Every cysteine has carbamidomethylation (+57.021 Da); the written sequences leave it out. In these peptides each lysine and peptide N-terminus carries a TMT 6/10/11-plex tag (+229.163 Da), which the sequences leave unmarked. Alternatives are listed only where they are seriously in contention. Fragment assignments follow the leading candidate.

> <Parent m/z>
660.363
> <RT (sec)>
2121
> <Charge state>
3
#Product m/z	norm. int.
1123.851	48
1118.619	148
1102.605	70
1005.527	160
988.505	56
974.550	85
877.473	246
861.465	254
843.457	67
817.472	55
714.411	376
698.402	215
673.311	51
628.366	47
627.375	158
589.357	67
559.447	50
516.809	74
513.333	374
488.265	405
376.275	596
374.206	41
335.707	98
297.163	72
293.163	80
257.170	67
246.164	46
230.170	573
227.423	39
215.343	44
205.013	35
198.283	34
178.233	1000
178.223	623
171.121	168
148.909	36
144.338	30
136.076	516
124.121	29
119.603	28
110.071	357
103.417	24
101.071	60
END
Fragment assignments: -
Likeliest peptide: none found
Precursor neutral mass: 1978.067 Da

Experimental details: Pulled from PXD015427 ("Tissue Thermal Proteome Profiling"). Taxon: Rattus norvegicus. Protein digestion was performed with trypsin. Spectra were recorded on Q Exactive using HCD fragmentation.